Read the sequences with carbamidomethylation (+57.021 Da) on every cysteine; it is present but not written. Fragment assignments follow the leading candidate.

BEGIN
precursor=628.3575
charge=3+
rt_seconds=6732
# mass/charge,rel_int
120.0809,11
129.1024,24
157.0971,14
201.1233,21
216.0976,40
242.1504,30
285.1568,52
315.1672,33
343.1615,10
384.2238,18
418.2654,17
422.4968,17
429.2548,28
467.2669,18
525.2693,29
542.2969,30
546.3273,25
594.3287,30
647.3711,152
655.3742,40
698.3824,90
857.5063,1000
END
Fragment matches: 418.2654 is y4; 546.3273 is y5 +Q; 647.3711 is y6 +T; 857.5063 is y8 +PL; 429.2548 is y8^2; 157.0971 is b1 +[+43.0058]-L; 285.1568 is b2 +Q; 384.2238 is b3 +V; 698.3824 is b6 +TNV; 201.1233 is y4-17^2; 129.1024 is a1; 216.0976 is internal TN; 315.1672 is internal VTN
Peptide matches:
1) [+43.0058]-LQVTNVLSQPLTQATVK, 85%
Modifications: carbamylation on the N-terminus
Molecular formula: C82H143N23O27
Theoretical neutral mass: 1882.0524 Da
Explained intensity: 88%
Bonds covered: 8 of 16
Protein match: Dolichyl-diphosphooligosaccharide--protein glycosyltransferase subunit 2 (RPN2, P04844)
Location: 290-306
Neutral mass: 1882.051 Da
Residues whose order the peaks leave open: T4-V6, L7-Q9, P10-L11, A14-K17

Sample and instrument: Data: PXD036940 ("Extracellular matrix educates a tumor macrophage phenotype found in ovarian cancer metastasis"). Source species: Homo sapiens. Experimental condition: clinical group: ovarian cancer metastasis; extract: ECM enrichment, urea solubilization, trypsin digest. Proteolytic enzyme: trypsin. Measurements were performed with Q Exactive as the instrument.